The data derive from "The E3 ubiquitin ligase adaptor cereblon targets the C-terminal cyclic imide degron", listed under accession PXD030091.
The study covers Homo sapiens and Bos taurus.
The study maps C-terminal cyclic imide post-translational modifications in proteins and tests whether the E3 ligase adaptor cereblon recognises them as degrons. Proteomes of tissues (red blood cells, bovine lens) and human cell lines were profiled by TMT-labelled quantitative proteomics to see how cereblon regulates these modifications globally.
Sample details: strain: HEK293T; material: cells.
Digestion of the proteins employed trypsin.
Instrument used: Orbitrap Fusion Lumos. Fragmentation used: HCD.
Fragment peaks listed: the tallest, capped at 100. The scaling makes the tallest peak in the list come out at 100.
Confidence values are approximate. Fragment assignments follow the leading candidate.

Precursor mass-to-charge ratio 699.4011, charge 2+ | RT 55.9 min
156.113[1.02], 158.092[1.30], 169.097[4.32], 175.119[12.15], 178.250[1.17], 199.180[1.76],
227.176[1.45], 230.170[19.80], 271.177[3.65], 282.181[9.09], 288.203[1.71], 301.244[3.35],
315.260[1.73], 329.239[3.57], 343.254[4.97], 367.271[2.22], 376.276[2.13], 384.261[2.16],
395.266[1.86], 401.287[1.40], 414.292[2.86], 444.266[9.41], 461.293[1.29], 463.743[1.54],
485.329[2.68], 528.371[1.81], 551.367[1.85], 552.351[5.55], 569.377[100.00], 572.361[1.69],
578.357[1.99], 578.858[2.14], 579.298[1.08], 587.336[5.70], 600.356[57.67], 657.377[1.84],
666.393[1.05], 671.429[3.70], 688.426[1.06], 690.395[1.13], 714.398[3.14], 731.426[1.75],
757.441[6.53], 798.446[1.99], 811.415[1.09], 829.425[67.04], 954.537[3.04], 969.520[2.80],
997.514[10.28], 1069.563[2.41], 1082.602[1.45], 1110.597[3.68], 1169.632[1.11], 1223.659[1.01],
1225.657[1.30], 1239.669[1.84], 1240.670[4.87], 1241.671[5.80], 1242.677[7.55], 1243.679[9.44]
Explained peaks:
- y1 +R, 175.119
- y2 +L, 288.203
- y3 +L, 401.287
- y5 +AP, 569.377
- y10, 1069.563
- b1 +(tmt)-V, 329.239
- b5, 714.398
- b6 +D, 829.425
- b8 +AP, 997.514
- b9 +L, 1110.597
- y1-NH3, 158.092
- y2-NH3, 271.177
- y3-NH3, 384.261
- y5-NH3, 552.351
- y6-H2O, 666.393
- b6-H2O, 811.415
- a1, 301.244
- a8, 969.520
- a9, 1082.602
- p-H2O++, 690.395
- internal AP, 169.097
- internal LL-CO, 199.180
- internal LL, 227.176
- internal APL, 282.181
- internal APLL, 395.266
- cleaved tag, 230.170
Interpretation: (tmt)-VEQGADAPLLR
Reliability: 0.35
Alternative assignments: (tmt)-VEQGDAAPLLR, 0.20; (tmt)-VEQGDAPALLR, 0.15; another sequence or form, 0.30